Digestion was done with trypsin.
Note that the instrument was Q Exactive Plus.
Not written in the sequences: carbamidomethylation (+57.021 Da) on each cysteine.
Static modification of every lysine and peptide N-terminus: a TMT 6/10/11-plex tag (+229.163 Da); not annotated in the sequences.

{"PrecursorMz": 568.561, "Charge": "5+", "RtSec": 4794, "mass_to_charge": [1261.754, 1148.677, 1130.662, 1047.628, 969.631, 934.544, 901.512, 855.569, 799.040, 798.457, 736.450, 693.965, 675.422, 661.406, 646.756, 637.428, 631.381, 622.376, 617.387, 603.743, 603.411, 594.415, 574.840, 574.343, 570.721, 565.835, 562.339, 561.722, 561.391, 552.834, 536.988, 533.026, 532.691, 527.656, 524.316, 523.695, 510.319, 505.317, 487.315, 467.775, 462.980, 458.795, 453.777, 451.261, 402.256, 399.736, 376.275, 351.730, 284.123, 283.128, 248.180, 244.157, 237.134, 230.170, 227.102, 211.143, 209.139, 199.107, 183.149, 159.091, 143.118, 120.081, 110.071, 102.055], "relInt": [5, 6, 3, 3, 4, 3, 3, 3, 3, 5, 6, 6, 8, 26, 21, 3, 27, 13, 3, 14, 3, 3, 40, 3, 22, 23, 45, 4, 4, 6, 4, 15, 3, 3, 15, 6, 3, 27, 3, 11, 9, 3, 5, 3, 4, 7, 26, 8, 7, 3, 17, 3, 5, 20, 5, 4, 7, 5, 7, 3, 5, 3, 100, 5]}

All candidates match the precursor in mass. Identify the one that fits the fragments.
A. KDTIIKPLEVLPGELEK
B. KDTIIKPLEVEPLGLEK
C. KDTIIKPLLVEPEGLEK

C. The number of matched b and y ions is 13 for A, 10 for B and 17 for C.

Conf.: secure, 98%
Marked peaks:
immonium E 102.055
cleaved tag 230.170
y2-H2O++ 244.157
internal PEG 284.123
b2++ 351.730
y1+ 376.275
b3++ 402.256
y6++ 451.261
b4++ 458.795
b6+++ 462.980
y2+ 505.317
b8+++ 533.026
b9+++ 570.721
b10+++ 603.743
b11+++ 646.756
y4+ 675.422
b6++ 693.965
b8++ 799.040
b9++ 855.569
y6+ 901.512
b11++ 969.631